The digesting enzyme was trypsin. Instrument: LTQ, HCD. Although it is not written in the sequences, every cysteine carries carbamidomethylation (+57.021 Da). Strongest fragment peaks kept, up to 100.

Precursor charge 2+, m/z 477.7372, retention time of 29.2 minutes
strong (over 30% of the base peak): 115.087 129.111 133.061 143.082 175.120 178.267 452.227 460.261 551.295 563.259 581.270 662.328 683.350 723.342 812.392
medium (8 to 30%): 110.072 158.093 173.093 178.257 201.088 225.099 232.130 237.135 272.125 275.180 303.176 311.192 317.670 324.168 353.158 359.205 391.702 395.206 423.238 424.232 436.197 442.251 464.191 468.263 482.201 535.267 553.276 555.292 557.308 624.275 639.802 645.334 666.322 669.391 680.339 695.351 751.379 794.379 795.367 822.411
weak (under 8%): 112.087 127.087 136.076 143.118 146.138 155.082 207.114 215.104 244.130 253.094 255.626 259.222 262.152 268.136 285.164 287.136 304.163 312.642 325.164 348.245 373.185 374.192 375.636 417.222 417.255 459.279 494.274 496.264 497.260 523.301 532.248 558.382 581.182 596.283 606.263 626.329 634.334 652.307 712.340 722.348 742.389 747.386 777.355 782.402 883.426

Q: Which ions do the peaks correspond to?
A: imm H 110.072, a2+ 115.087, y1+ 133.061, b2+ 143.082, y2-NH3+ 215.104, y2+ 232.130, a3+ 244.130, b3+ 272.125, b7++ 312.642, internal SHV 324.168, internal GASH 353.158, internal ASHV 395.206, internal SHVV 423.238, y4+ 468.263, y5+ 555.292, a7+ 596.283, b7-H2O+ 606.263, b7+ 624.275, y6+ 626.329, y7-NH3+ 666.322, y7+ 683.350, a8+ 695.351, b8+ 723.342, y8-H2O+ 794.379, y8-NH3+ 795.367, y8+ 812.392, b9+ 822.411, y9+ 883.426

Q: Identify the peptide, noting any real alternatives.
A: AAEGASHVVN
Estimated confidence: 99%
Competing matches: -

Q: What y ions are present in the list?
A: y1, y2, y4, y5, y6, y7, y8 and y9.

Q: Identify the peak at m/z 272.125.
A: m/z 272.125 = b3+; the first 3 residues (AAE), charge 1+.

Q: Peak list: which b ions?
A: b2, b3, b7, b8 and b9.